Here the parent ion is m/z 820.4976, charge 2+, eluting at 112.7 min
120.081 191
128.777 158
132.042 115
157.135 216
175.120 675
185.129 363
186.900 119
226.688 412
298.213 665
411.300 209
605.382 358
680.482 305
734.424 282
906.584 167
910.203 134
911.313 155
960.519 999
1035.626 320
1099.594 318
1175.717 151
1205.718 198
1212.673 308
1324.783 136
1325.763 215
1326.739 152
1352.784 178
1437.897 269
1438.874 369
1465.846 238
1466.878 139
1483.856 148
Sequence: ALLILRPEELGFLR
Posterior probability: 0.99
Other candidates: n/a
Mass error: -0.9 ppm | Cleavages seen: 9 of 13 | Protein: ATP-dependent RNA helicase DDX18 (DDX18, Q9NVP1) | Position in protein: 526-539 | Organism: Homo sapiens | Neutral mass: 1638.981 Da | Cleavage: one end was not made by the enzyme | Stretches of unproven order: A1-L2, L5-R6, P7-E8, L10-G11
Peak annotations:
120.081 191 Imm-F
128.777 158 none
132.042 115 none
157.135 216 a2
175.120 675 y1
185.129 363 b2
186.900 119 none
226.688 412 none
298.213 665 b3
411.300 209 b4
605.382 358 y5
680.482 305 b6
734.424 282 y6
906.584 167 b8
910.203 134 none
911.313 155 none
960.519 999 y8
1035.626 320 b9
1099.594 318 y9-NH3
1175.717 151 none
1205.718 198 b11
1212.673 308 y10-NH3
1324.783 136 y11-H2O
1325.763 215 y11-NH3
1326.739 152 none
1352.784 178 b12
1437.897 269 none
1438.874 369 none
1465.846 238 none
1466.878 139 none
1483.856 148 none

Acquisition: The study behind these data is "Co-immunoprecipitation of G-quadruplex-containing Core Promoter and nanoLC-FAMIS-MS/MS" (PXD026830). Taxon: Homo sapiens. Sample details: strain: HEK293T; material: nuclear extract; extract: pull-down with biotinylated G4-containing core promoter DNA; treatment: vehicle (DMSO). The digest was prepared with trypsin. Instrument = Orbitrap Exploris 480; fragmentation = HCD.